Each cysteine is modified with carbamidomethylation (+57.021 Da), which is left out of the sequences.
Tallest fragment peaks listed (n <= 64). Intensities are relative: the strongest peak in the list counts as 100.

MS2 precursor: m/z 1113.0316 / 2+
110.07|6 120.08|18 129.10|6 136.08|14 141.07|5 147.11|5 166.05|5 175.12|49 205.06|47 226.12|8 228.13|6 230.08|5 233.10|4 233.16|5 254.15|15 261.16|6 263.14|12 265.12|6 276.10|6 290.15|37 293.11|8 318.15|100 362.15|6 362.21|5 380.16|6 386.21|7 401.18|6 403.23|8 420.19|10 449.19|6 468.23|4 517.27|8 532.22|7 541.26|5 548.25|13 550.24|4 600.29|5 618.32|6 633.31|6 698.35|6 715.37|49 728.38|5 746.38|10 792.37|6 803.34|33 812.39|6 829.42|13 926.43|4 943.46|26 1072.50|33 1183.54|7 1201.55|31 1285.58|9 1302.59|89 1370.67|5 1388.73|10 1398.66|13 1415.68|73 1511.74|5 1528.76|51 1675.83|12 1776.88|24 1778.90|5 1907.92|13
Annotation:
immonium F 120.08
b2-CH4SO 141.07
y1 175.12
b2 205.06
int. NL 228.13
int. MT 233.10
int. FL-CO 233.16
b3-CH4SO 254.15
int. FL 261.16
b3 318.15
int. MTF-H2O 362.15
int. TFL 362.21
int. MTF 380.16
y3 403.23
b4 449.19
y4 517.27
b5-H2O 532.22
int. PTNLD 541.26
b5 550.24
y5 618.32
b6-CH4SO 633.31
y6-NH3 698.35
y6 715.37
b7-H2O 792.37
y7-NH3 812.39
y7 829.42
y8-NH3 926.43
y8 943.46
y9 1072.50
y10-H2O 1183.54
y10 1201.55
y11 1302.59
y12-NH3 1398.66
y12 1415.68
y13-NH3 1511.74
y13 1528.76
y14 1675.83
y15 1776.88
y16 1907.92
What it could be:
* M[+15.9949]GLMTFLLTEENNPTNLDR, 99%
PTMs: oxidation on M1
Formula: C94H153N25O33S2
Error: -0.8 ppm
Residues whose order the peaks leave open: M1-G2, L17-D18

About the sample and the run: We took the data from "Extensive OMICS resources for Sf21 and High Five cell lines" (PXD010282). Organisms in this study: Spodoptera frugiperda and Trichoplusia ni. The sample: strain: Sf21; material: cells; extract: tryptic peptides, high pH reversed-phase prefractionated; method: MaxQuant Andromeda peak list, HCD FTMS. Cleaved with trypsin. Processing: isotope clusters collapsed and converted to charge 1; other peaks left as measured.